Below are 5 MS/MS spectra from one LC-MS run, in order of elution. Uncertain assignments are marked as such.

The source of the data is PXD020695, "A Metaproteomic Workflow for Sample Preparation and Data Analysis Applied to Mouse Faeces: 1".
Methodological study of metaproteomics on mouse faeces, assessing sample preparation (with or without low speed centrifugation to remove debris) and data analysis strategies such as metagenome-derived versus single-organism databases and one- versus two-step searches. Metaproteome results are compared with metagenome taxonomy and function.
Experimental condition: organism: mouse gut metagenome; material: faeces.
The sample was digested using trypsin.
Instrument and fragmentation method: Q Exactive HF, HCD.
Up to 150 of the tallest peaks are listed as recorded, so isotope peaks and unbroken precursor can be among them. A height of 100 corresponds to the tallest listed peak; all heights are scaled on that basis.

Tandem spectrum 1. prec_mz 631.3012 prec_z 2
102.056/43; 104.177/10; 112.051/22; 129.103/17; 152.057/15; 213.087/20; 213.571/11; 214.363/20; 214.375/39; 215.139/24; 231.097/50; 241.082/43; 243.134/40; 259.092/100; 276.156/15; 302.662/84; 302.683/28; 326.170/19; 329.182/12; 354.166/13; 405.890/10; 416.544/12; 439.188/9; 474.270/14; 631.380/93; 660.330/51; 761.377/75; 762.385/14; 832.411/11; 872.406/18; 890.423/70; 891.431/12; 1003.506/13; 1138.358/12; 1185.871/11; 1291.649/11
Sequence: no confident match

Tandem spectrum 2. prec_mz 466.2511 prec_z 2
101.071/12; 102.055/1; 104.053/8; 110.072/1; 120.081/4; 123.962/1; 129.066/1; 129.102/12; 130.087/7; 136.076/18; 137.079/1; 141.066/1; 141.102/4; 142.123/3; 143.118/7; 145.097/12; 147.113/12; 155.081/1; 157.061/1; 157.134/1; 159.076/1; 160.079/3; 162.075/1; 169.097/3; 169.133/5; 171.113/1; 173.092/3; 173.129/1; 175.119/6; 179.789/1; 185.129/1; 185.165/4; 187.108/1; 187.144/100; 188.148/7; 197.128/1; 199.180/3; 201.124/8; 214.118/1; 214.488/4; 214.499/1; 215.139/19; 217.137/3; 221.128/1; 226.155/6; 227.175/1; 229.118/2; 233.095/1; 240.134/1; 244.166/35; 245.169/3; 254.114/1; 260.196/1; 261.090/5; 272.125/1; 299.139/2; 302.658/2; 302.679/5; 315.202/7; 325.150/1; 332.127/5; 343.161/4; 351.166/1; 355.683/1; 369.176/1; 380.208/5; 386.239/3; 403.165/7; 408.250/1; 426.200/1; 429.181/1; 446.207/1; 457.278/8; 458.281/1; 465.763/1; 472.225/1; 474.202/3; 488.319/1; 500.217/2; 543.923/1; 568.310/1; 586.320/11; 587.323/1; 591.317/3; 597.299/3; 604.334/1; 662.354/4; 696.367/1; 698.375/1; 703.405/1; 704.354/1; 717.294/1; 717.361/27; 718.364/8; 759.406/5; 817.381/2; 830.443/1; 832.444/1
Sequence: TLMEAAAPK (0.99)
Precursor mass error: +3.4 ppm
Matched intensity: 65%
Backbone bonds with an ion: 8 of 8
Labelled peaks:
* 187.144 = a2
* 244.166 = y2
* 717.361 = y7
* 215.139 = b2
* 129.102 = y1-H2O
* 147.113 = y1
* 586.320 = y6
* 457.278 = y5
* 718.364 = y7 iso1
* 104.053 = immonium M
* 130.087 = y1-NH3
* 403.165 = internal-MEAA
* 315.202 = y3
* 188.148 = a2 iso1
* 226.155 = y2-H2O
* 332.127 = internal-MEA
* 261.090 = internal-ME
* 141.102 = internal-AP-CO
* 343.161 = internal-EAAA
* 169.097 = internal-AP
* 245.169 = y2 iso1
* 386.239 = y4
* 233.095 = internal-ME-CO
* 240.134 = internal-AAP
* 272.125 = internal-EAA
* 197.128 = b2-H2O
* 587.323 = y6 iso1
* 568.310 = y6-H2O
* 214.118 = internal-AAA
* 254.114 = internal-EAA-H2O
* 102.055 = immonium E
* 830.443 = y8
* 458.281 = y5 iso1

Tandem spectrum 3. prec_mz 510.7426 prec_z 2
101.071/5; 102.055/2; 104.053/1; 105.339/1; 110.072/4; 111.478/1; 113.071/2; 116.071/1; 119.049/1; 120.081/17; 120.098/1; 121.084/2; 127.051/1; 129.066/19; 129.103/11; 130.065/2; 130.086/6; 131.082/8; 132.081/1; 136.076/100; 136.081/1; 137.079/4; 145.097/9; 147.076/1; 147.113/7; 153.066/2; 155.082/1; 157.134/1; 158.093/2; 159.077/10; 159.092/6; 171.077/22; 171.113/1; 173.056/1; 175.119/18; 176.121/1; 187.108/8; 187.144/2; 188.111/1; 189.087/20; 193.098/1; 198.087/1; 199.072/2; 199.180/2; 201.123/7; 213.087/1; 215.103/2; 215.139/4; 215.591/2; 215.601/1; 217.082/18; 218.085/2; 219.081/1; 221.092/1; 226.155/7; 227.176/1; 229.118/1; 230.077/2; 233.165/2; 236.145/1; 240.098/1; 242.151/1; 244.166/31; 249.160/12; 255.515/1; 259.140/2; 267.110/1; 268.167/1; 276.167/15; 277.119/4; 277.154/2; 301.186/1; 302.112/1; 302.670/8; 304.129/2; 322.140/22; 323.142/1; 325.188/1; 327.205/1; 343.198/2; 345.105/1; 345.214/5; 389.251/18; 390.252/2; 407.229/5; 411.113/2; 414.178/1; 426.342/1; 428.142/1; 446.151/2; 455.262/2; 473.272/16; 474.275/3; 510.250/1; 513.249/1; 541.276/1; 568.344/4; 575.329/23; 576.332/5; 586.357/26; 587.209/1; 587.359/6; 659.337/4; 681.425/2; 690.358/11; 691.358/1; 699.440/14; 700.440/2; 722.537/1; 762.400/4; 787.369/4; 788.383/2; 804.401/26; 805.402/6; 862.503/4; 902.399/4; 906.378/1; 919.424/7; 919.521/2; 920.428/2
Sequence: TDNDWLTR (0.99)
Precursor mass error: +3.4 ppm
Matched intensity: 29%
Backbone bonds with an ion: 7 of 7
Labelled peaks:
* 804.401 = y6
* 575.329 = y4
* 189.087 = a2
* 175.119 = y1
* 389.251 = y3
* 217.082 = b2
* 276.167 = y2
* 690.358 = y5
* 919.424 = y7
* 805.402 = y6 iso1
* 159.092 = immonium W
* 576.332 = y4 iso1
* 902.399 = y7-NH3
* 787.369 = y6-NH3
* 199.072 = b2-H2O
* 259.140 = y2-NH3
* 446.151 = b4
* 158.093 = y1-NH3
* 920.428 = y7 iso1
* 390.252 = y3 iso1
* 218.085 = b2 iso1
* 691.358 = y5 iso1
* 345.105 = internal-DND
* 176.121 = y1 iso1
* 428.142 = b4-H2O

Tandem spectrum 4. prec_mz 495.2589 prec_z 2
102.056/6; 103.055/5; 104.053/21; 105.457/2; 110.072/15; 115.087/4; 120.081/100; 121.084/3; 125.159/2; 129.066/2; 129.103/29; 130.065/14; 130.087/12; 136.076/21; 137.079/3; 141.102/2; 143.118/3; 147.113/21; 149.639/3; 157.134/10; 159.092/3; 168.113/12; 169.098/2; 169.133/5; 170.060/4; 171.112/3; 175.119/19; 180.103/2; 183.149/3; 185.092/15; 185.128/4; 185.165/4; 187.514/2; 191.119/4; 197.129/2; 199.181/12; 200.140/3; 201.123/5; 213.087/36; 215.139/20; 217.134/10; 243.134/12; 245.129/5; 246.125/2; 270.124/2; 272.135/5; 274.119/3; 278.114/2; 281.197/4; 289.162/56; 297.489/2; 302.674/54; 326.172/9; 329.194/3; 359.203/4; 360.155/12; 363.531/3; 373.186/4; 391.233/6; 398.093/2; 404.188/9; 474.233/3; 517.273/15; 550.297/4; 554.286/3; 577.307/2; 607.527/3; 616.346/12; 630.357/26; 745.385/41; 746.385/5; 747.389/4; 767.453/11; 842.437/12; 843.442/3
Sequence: FPDILDNR (0.98)
Precursor mass error: +5.5 ppm
Matched intensity: 49%
Backbone bonds with an ion: 7 of 7
Labelled peaks:
* 120.081 = immonium F
* 289.162 = y2
* 745.385 = y6
* 213.087 = internal-PD
* 630.357 = y5
* 175.119 = y1
* 517.273 = y4
* 185.092 = internal-PD-CO
* 360.155 = b3
* 842.437 = y7
* 217.134 = a2
* 404.188 = y3
* 326.172 = internal-PDI
* 746.385 = y6 iso1
* 245.129 = b2
* 272.135 = y2-NH3
* 747.389 = y6 iso2
* 121.084 = immonium F iso1
* 554.286 = internal-PDILD
* 843.442 = y7 iso1

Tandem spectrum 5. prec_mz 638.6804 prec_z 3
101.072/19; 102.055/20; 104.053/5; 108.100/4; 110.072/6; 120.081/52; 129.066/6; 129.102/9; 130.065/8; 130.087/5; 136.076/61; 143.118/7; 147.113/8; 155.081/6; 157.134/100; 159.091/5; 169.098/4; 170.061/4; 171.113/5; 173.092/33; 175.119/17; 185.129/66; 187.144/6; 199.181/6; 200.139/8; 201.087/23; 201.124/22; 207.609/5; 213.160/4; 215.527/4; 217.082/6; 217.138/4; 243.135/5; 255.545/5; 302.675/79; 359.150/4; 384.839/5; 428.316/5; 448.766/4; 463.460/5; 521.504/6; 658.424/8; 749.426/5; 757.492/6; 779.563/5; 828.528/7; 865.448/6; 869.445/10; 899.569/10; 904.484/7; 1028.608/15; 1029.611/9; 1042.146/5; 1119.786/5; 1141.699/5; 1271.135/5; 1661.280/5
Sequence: ALAETDGDIEAAVEILRK (0.90)
Precursor mass error: +4.6 ppm
Matched intensity: 37%
Backbone bonds with an ion: 8 of 17
Labelled peaks:
* 157.134 = a2
* 185.129 = b2
* 102.055 = immonium E
* 1028.608 = y9
* 899.569 = y8
* 129.102 = y1-H2O
* 1029.611 = y9 iso1
* 200.139 = y3-NH3++
* 658.424 = y5
* 147.113 = y1
* 828.528 = y7
* 757.492 = y6
* 865.448 = y16++
* 130.087 = y1-NH3
* 1141.699 = y10